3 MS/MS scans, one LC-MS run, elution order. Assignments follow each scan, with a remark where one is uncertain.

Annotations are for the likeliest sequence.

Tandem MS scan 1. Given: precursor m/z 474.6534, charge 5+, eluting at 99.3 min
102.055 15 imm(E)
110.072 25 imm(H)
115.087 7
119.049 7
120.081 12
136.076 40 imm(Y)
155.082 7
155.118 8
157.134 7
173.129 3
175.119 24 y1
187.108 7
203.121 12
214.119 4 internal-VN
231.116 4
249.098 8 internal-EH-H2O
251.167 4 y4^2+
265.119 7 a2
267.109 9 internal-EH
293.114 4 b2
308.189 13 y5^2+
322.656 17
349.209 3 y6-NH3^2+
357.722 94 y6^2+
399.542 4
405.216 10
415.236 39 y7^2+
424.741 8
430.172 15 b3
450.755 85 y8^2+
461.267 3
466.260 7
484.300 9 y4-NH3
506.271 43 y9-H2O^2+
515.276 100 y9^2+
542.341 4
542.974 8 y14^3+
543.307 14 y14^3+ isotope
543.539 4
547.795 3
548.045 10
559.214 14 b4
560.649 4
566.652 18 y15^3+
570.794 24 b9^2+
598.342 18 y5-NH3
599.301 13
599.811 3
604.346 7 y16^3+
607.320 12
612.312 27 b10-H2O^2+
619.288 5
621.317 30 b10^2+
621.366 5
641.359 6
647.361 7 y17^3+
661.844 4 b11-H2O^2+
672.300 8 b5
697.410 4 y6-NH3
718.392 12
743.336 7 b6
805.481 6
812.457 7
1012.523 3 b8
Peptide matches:
* YEHELALRQTVEADVNGLRR, probability 0.99

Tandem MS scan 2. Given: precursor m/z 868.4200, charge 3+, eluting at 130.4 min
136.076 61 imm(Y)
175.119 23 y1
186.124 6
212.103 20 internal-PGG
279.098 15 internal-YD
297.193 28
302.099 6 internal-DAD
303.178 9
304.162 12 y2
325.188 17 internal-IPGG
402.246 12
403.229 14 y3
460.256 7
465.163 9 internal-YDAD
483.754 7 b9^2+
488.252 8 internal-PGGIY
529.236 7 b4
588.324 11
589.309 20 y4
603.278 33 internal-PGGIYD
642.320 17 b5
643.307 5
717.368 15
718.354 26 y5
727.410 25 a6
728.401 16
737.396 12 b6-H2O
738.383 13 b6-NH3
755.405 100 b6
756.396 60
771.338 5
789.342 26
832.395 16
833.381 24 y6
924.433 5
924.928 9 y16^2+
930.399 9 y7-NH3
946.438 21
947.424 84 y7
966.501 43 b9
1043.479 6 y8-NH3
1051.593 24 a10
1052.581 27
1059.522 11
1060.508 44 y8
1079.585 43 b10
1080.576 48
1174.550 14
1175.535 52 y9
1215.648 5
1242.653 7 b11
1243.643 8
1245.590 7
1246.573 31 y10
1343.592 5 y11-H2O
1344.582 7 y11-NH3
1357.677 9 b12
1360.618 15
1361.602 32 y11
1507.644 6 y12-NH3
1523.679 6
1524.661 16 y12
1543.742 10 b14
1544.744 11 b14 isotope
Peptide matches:
* EENRIIPGGIYDADLNDEWVQ[Deamidated]R, probability 0.85
* EENRIIPGGIYDADLN[Deamidated]DEWVQR, probability 0.10
The fragments leave the site open.

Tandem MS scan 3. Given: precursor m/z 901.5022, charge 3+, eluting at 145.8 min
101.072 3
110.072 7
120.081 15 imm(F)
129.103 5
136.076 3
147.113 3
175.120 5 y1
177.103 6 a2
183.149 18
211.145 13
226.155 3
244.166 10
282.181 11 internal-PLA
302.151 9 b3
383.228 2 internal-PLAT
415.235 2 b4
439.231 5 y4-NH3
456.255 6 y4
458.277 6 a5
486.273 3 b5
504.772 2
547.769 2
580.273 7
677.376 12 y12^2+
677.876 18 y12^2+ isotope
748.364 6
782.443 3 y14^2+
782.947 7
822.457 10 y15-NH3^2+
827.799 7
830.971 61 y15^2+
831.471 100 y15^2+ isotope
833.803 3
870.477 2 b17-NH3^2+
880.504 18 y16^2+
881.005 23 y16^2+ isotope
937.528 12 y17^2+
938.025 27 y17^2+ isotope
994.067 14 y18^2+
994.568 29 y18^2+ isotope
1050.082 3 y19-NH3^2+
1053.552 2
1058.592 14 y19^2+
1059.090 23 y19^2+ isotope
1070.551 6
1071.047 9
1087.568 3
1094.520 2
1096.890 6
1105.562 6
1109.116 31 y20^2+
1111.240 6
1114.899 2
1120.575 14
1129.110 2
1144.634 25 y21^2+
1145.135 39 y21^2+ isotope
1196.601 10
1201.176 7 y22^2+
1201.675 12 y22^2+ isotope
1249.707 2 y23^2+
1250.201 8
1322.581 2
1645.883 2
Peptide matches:
* GFPLATQ[Deamidated]LNVPPLPPRGFPFVPPSR, probability 0.50
* GFPLATQLN[Deamidated]VPPLPPRGFPFVPPSR, probability 0.45
The fragments leave the site open.

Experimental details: Sample source (organism): Homo sapiens. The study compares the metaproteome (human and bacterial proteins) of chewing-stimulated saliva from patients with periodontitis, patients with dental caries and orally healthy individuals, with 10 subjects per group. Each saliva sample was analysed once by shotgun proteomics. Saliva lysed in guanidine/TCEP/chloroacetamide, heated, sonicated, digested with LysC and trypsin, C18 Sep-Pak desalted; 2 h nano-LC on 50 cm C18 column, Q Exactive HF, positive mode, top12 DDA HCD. Recorded for this sample: material: stimulated saliva; extract: LysC and trypsin digest; method: nano-LC C18 reversed phase, Q Exactive HF, top12 DDA HCD. Digested with trypsin. Fragmentation used: HCD.